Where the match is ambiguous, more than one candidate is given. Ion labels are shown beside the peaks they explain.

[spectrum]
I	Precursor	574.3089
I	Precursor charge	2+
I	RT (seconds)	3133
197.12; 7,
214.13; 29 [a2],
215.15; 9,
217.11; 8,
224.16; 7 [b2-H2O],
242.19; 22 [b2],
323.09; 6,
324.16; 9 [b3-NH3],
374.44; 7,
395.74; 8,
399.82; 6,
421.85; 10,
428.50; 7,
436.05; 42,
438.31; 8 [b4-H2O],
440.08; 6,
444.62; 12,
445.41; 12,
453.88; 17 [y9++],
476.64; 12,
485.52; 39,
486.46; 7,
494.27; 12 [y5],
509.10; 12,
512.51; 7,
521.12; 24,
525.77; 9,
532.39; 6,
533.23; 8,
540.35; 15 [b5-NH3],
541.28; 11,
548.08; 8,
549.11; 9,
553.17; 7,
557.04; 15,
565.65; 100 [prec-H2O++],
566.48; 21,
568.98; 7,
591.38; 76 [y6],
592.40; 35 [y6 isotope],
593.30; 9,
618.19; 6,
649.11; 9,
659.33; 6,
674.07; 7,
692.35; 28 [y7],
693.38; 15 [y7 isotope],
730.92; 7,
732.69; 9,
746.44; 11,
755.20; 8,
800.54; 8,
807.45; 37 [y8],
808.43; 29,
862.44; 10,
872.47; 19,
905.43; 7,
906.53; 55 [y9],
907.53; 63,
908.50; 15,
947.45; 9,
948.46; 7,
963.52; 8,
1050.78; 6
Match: QIVDTPPHVAA - secure
Elemental formula: C51H82N14O16
Bonds covered: 5 of 10
Source protein: Splicing factor 45 (RBM17, Q96I25)
Protein's organism: Homo sapiens
Measured neutral mass: 1146.603 Da
Cleavage: one end was not made by the enzyme
Order not shown by the fragments: Q1-I2, P7-A11

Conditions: organism=Homo sapiens. The enzyme used for digestion was trypsin. Instrument = Orbitrap Fusion; fragmentation = CID. Low-resolution MS/MS; allow 0.5 m/z on fragment masses.